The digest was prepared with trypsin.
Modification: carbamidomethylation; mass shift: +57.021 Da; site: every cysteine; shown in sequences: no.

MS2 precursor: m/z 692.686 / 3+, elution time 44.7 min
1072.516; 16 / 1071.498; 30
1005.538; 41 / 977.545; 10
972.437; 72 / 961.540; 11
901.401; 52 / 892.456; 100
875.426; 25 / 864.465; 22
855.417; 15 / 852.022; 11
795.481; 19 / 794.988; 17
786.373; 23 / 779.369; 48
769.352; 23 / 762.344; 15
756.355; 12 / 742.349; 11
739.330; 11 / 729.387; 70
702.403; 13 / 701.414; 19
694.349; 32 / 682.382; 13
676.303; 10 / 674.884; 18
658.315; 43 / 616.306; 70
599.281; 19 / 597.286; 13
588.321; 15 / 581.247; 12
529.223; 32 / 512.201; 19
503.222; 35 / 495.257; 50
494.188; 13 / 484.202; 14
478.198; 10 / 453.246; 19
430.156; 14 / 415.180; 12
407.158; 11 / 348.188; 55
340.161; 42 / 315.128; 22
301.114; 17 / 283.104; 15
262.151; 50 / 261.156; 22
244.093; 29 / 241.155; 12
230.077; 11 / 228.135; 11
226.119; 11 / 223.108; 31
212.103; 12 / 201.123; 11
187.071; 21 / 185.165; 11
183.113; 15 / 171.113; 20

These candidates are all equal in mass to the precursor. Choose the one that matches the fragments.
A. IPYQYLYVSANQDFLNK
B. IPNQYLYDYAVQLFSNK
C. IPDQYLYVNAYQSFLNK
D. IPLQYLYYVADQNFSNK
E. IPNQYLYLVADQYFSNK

Pick E, IPNQYLYLVADQYFSNK. Looking at matched b and y ions, we get 1 for A, 7 for B, 1 for C, 3 for D and 13 for E.

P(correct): 0.99
Fragment annotation: 892.456 [b7], 972.437 [y8], 616.306 [b5], 729.387 [b6], 348.188 [y3], 901.401 [y7], 495.257 [y4], 779.369 [int PNQYLY], 658.315 [y5], 340.161 [int PNQ], 1005.538 [b8], 503.222 [int PNQY], 1071.498 [y9], 244.093 [int DQ], 875.426 [b7-NH3], 769.352 [y6-NH3], 786.373 [y6], 261.156 [y2], 315.128 [int ADQ], 187.071 [int AD], 171.113 [int VA], 599.281 [b5-NH3], 453.246 [b4], 212.103 [int PN], 407.158 [int DQY], 977.545 [a8]